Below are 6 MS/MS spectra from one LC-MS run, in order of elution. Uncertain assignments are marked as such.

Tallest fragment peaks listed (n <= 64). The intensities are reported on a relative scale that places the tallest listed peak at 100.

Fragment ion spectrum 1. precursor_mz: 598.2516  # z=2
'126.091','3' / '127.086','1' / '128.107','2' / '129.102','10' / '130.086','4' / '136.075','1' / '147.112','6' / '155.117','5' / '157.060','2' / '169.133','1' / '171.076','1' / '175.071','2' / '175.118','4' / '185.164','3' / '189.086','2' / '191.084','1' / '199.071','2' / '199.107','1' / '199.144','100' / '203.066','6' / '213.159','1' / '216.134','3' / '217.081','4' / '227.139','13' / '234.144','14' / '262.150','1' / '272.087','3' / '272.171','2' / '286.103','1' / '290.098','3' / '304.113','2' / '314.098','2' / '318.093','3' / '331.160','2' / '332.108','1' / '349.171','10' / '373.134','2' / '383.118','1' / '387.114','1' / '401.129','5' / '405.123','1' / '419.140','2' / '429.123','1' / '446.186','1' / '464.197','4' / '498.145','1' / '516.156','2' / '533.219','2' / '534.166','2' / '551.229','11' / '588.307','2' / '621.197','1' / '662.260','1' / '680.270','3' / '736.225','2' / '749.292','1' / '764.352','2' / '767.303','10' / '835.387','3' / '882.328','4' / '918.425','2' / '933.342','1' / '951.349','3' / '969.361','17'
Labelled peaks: y1-H2O 129.102; y1-NH3 130.086; y1 147.112; SD-CO internal 175.071; SE-CO internal 189.086; SE-H2O internal 199.071; a2 199.144; SD internal 203.066; y2-H2O 216.134; SE internal 217.081; b2 227.139; y2 234.144; SDS-H2O internal 272.087; SES-H2O internal 286.103; SDS internal 290.098; SES internal 304.113; DSE-H2O internal 314.098; SDD internal 318.093; y3-H2O 331.160; DSE internal 332.108; y3 349.171; SDDS internal 405.123; SDSE internal 419.140; y4-H2O 446.186; y4 464.197; y5-H2O 533.219; y5 551.229; y6-H2O 662.260; y6 680.270; y7-H2O 749.292; y7 767.303; y8 882.328; y9-H2O 951.349; y9 969.361
Candidate peptides: {"[+26.0157]-SLSDSESDDSK": "75%"}

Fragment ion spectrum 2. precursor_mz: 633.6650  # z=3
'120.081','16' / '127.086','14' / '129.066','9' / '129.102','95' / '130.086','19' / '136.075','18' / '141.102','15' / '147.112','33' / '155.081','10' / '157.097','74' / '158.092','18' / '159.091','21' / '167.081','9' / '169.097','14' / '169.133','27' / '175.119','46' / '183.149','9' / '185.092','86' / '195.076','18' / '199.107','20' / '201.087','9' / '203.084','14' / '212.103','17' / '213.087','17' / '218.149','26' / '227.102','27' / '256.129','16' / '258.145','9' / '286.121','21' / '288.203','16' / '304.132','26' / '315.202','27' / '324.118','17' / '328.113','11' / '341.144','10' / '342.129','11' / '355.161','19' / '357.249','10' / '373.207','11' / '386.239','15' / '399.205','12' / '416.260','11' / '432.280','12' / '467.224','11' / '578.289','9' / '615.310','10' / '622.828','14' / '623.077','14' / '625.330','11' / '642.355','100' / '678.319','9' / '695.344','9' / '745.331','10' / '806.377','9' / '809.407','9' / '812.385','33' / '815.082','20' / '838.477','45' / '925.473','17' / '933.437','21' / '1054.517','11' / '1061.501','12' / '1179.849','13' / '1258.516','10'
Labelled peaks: a2 157.097; y1-NH3 158.092; b2-H2O 167.081; y1 175.119; b2 185.092; b3 256.129; y2 288.203; PEQ internal 355.161; y3 416.260; b9²⁺ 467.224; y5-NH3 625.330; y5 642.355; PLHSDQ internal 678.319; y7 838.477; b9 933.437; b10 1061.501
Candidate peptides: {"[+26.0157]-SAAPLHSDQQPVPEQLR": "90%"}
Modifications: an acetaldehyde adduct on the N-terminus
Bonds covered: 8 of 16
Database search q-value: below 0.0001

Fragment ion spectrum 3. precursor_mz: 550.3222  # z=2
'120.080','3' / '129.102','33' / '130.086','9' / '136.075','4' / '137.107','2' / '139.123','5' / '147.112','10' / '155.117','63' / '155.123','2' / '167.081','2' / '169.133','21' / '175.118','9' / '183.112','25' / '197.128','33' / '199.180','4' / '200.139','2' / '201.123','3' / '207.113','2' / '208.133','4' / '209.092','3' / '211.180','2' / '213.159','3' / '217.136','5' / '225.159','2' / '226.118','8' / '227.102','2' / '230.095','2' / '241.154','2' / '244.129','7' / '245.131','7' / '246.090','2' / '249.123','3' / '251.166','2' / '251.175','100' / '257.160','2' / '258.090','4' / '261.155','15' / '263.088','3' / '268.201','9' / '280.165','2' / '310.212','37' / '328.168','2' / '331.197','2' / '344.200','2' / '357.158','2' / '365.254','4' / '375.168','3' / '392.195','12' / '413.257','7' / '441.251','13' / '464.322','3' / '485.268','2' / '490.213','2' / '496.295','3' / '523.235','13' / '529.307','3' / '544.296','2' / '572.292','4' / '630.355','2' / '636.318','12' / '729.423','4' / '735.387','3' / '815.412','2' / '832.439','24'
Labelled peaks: y1-H2O 129.102; y1-NH3 130.086; y1 147.112; y2-NH3 244.129; b2-NH3 251.175; y2 261.155; b2 268.201; PVL internal 310.212; VLM internal 344.200; b3 365.254; y3-NH3 375.168; y3 392.195; PVLM internal 441.251; b4 464.322; LMMN internal 490.213; y4 523.235; PVLMM internal 572.292; y5 636.318; y6 735.387; y7-NH3 815.412; y7 832.439
Candidate peptides: {"[+26.0157]-IKPVLMMNK": "85%"}
Modifications: an acetaldehyde adduct on the N-terminus
Bonds covered: 7 of 8
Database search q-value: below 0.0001

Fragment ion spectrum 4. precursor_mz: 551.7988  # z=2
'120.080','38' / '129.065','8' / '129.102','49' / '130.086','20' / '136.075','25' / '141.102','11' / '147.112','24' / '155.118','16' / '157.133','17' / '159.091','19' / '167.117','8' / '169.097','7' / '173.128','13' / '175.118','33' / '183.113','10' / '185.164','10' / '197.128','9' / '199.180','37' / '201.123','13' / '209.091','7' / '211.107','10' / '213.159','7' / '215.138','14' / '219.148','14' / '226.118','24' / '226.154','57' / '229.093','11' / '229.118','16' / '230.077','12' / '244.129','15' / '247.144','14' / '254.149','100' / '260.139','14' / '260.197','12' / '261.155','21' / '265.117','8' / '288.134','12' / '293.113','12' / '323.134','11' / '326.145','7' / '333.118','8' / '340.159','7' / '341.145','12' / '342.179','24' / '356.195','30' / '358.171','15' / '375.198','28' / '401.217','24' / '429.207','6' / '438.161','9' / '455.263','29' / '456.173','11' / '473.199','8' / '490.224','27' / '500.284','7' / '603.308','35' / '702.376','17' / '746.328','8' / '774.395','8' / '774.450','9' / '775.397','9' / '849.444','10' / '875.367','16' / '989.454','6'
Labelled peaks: Imm-F 120.080; y1-H2O 129.102; y1-NH3 130.086; y1 147.112; a2 226.154; y2-NH3 244.129; b2 254.149; y2 261.155; y3-NH3 358.171; y3 375.198; b3 401.217; y4-NH3 473.199; y4 490.224; b4 500.284; y5 603.308; y6 702.376; y7 849.444
Candidate peptides: {"[+26.0157]-INFVIDNNK": "90%"}
Modifications: an acetaldehyde adduct on the N-terminus
Bonds covered: 7 of 8
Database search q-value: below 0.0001

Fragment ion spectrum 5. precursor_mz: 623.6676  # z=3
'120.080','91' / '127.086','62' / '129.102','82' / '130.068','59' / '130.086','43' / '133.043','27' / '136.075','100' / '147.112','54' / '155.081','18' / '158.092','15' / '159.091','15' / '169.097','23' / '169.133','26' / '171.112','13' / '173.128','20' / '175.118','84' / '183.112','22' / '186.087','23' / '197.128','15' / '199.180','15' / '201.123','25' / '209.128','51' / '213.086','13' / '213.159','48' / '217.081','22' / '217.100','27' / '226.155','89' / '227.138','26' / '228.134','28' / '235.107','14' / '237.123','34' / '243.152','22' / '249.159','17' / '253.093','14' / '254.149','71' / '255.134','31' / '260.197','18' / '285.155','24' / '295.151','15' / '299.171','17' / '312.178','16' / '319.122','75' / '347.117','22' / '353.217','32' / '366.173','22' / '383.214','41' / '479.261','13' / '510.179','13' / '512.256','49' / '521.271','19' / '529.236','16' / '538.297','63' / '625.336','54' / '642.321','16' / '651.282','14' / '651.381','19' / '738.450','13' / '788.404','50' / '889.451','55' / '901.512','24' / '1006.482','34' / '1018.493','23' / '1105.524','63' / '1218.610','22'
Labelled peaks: a1 127.086; Imm-Y 136.075; b1 155.081; y1-NH3 158.092; GL internal 171.112; LS-CO internal 173.128; y1 175.118; LS-H2O internal 183.112; QG internal 186.087; LS internal 201.123; SE internal 217.081; a2 226.155; VQ internal 228.134; b2-NH3 237.123; b2 254.149; VQG internal 285.155; y2-NH3 295.151; QGL internal 299.171; y2 312.178; b3 353.217; y3 383.214; y4 512.256; b5-NH3 521.271; b5 538.297; y5 625.336; b6 651.381; y6 788.404; y7 889.451; y8 1018.493; y9 1105.524; y10 1218.610
Candidate peptides: {"[+26.0157]-QVVQGLLSETYLEAHR": "90%"}
Modifications: an acetaldehyde adduct on the N-terminus
Bonds covered: 14 of 15
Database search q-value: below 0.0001

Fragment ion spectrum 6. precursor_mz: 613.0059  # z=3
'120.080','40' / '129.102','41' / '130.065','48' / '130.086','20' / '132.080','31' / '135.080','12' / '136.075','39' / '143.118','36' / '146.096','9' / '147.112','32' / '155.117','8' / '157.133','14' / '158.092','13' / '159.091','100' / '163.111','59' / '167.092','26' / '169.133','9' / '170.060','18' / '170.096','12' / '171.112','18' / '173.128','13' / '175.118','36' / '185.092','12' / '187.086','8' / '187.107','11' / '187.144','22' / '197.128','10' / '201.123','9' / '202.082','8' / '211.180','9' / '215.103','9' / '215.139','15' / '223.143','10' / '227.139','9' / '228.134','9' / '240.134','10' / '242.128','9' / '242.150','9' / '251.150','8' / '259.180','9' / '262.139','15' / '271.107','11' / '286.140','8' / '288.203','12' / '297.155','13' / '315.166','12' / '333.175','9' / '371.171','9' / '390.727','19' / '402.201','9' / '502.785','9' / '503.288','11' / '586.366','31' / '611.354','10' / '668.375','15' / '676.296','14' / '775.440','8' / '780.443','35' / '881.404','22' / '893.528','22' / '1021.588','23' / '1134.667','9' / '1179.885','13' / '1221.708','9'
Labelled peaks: y1-NH3 158.092; Imm-W 159.091; y1 175.118; y2 288.203; LNS-H2O internal 297.155; LNS internal 315.166; b3-H2O 371.171; y6²⁺ 390.727; y8-NH3²⁺ 502.785; y8-NH3²⁺ iso1 503.288; y5 586.366; y10²⁺ 611.354; y11²⁺ 668.375; y13²⁺ 775.440; y6 780.443; y7 893.528; y8 1021.588; y9 1134.667; y10 1221.708
Candidate peptides: {"WTTLNSLQLH[+57.0215]GLQLR": "75%"}

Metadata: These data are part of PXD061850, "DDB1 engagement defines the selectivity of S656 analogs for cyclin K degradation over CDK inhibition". The sample originates from Homo sapiens. The study characterises S656, a molecular glue degrader that drives CRL4-dependent degradation of cyclin K, found in a phenotypic screen of primary acute myeloid leukemia specimens. Whole-proteome mass spectrometry compared OCI-AML5 cells treated for 5 hours with 8 µM S656 or DMSO vehicle in biological triplicate. Protease: trypsin. Instrument and fragmentation method: Q Exactive HF, HCD.